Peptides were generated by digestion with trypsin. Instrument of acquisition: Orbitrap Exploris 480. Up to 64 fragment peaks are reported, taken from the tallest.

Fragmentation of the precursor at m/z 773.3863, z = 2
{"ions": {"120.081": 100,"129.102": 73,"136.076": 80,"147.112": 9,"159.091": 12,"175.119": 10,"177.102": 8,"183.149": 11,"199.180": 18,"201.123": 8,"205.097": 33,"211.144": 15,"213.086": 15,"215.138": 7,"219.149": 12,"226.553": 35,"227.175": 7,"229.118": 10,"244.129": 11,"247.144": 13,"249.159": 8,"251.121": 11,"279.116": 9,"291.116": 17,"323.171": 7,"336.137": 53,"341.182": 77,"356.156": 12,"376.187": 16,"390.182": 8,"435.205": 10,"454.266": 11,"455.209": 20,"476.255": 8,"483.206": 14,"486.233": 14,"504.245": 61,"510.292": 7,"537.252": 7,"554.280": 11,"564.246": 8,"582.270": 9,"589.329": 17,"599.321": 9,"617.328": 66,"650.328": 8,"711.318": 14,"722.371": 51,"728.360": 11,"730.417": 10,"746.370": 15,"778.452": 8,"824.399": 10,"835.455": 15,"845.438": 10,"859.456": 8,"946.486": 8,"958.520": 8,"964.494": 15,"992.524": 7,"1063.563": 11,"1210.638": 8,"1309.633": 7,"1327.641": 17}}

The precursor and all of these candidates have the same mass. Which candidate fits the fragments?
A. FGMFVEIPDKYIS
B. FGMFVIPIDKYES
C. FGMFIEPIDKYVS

A, peptide FGMFVEIPDKYIS. Matched b and y ions by option: 13 for A, 7 for B and 5 for C.

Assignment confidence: near certain
Annotated peaks: 510.292 [y4] | 722.371 [y6] | 835.455 [y7] | 964.494 [y8] | 1063.563 [y9] | 1210.638 [y10] | 205.097 [b2] | 336.137 [b3] | 483.206 [b4] | 582.270 [b5] | 711.318 [b6] | 824.399 [b7] | 1327.641 [b11] | 201.123 [y2-H2O] | 946.486 [y8-H2O] | 1309.633 [b11-H2O] | 177.102 [a2] | 455.209 [a4] | 554.280 [a5] | 341.182 [internal-PDK] | 376.187 [internal-FVE] | 435.205 [internal-GMFV] | 454.266 [internal-IPDK] | 504.245 [internal-PDKY] | 617.328 [internal-PDKYI] | 120.081 [F immonium] | 136.076 [Y immonium]